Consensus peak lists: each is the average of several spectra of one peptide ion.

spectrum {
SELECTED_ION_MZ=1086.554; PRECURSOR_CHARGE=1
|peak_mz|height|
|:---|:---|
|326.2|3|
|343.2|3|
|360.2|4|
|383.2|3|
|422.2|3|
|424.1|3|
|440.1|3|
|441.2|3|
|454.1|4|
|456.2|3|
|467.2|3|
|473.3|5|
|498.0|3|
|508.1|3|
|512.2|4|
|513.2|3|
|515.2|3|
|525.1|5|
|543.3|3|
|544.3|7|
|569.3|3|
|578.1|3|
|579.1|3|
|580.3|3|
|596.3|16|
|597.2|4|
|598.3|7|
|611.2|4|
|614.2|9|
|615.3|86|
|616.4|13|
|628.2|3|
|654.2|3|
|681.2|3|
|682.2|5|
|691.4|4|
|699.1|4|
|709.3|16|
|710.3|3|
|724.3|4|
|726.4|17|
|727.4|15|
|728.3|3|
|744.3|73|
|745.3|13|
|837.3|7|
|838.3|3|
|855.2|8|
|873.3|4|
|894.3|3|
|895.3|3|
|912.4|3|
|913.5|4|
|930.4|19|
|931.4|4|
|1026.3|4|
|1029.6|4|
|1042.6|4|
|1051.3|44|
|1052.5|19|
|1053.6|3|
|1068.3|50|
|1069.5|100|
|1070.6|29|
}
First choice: GVGEEAAIQGR
Conf.: 99%
Runners-up: nothing close
Mods: none
Molecular formula: C44H75N15O17
Calculated monoisotopic mass: 1085.5465 Da
Matched intensity: 53%
Bond coverage: 4 of 10
From protein: Chaperonin GroEL (groEL, P0A6F5)
Protein positions: 335-345
Organism: Escherichia coli
Order not fixed by the main ion series: G1-V2, G3-E4, I8-R11
Matched peaks: y6 at 615.3; y7 at 744.3; y9 at 930.4; b7 at 614.2; y7-H2O at 726.4; b7-H2O at 596.3; b8-H2O at 709.3; p-NH3 at 1069.5; b7-H2O iso1 at 597.2; y6 iso1 at 616.4; b8-H2O iso1 at 710.3; y7 iso1 at 745.3; y9 iso1 at 931.4

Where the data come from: The sample was taken from Escherichia coli. For these spectra the fragmentation method was CID. Fragment m/z values are accurate only to about 0.5.